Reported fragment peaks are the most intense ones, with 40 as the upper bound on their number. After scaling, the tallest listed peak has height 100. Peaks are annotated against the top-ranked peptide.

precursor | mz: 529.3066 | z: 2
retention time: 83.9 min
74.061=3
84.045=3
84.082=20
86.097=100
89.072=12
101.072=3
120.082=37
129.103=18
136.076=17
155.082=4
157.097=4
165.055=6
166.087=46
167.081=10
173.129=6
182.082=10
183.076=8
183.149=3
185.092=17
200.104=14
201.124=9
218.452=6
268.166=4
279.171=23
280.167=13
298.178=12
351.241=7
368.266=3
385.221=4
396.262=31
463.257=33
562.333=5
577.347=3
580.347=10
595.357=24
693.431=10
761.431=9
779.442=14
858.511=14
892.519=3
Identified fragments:
m/z 84.045: imm(Q-NH3)
m/z 84.082: imm(K-NH3)
m/z 86.097: imm(L/I)
m/z 101.072: imm(Q)
m/z 120.082: imm(F)
m/z 155.082: int(GP)
m/z 157.097: int(PS-CO)
m/z 166.087: y1
m/z 167.081: int(PS-H2O)
m/z 173.129: int(SL-CO)
m/z 183.076: b2-NH3
m/z 185.092: int(PS)
m/z 200.104: b2
m/z 201.124: int(SL)
m/z 268.166: int(GPI)
m/z 279.171: y2
m/z 280.167: int(IPS-H2O)
m/z 298.178: int(IPS)
m/z 385.221: b4
m/z 396.262: int(KGPI)
m/z 463.257: y4
m/z 577.347: b6-H2O
m/z 595.357: b6
m/z 761.431: b8-H2O
m/z 779.442: b8
m/z 858.511: y8
m/z 892.519: b9
Matches:
* AQKGPIPSLF: confident, 99%
PTMs: none
Precursor mass error: +1.8 ppm
Intensity explained: 81%
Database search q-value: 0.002
Protein match: Death-inducer obliterator 1 (DIDO1, Q9BTC0)
Position in protein: 1802-1811
Taxon: Homo sapiens
Observed mass: 1056.599 Da
Stretches of unproven order: A1-Q2, K3-G4, P5-I6, P7-S8

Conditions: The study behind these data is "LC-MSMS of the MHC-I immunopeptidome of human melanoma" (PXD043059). The sample derives from Homo sapiens. Sample conditions: extract: MHC class I immunoprecipitated peptides. Protease treatment was omitted before the peptides were measured. The experiment used orbitrap as its mass spectrometer.